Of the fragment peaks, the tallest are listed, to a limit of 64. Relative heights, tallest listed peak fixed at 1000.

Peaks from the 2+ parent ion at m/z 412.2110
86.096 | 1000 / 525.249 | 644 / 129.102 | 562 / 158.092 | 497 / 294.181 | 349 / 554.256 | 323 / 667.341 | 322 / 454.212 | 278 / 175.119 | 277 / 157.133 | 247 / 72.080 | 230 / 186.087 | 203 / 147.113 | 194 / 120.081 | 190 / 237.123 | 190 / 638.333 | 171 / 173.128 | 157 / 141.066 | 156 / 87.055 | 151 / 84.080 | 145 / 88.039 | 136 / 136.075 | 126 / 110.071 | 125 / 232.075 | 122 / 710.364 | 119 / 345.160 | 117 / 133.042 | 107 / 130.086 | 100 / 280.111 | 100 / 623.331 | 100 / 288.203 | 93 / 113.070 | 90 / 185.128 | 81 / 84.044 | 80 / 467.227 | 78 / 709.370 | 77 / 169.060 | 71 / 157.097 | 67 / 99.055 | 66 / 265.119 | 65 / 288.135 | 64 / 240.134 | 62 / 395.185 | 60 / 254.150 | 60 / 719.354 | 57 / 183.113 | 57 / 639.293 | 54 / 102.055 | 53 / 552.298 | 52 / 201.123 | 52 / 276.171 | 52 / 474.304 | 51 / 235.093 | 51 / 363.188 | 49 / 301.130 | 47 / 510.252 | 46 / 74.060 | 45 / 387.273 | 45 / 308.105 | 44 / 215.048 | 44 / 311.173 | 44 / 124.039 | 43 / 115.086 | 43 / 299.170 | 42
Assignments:
y1+ +K 147.11
y2+ +F 294.18
y3+ +C[Carbamidomethyl] 454.21
y4+ +A 525.25
y5+ +I 638.33
y6+ +A 709.37
b2+ +NA 186.09
b3+ +I 299.17
y1-H2O+ 129.10
y1-NH3+ 130.09
y2-H2O+ 276.17
b2-NH3+ 169.06
a1+ 87.06
a2+ 158.09
int(AI-CO) 157.13
int(AI) 185.13
int(AC[Carbamidomethyl]) 232.08
int(C[Carbamidomethyl]F-CO) 280.11
int(C[Carbamidomethyl]F) 308.11
int(IAC[Carbamidomethyl]) 345.16
imm. K-NH3 84.08
imm. L/I 86.10
imm. F 120.08
imm. C(cam) 133.04
Proposed sequence: NAIAC[Carbamidomethyl]FK - 0.99
Molecular formula: C36H58N10O10S; Calculated monoisotopic mass: 822.4058 Da; Precursor mass error: +2.0 ppm; Intensity explained: 59%; Bonds covered: 6 of 6; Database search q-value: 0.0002; Measured neutral mass: 822.407 Da; Residues whose order the peaks leave open: none

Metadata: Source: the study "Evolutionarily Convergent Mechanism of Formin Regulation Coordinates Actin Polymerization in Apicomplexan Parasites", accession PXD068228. Sample: Toxoplasma gondii ME49. Sample details: strain: ME49; extract: in-gel tryptic digest. The digestion used trypsin. The instrument used was Orbitrap Eclipse.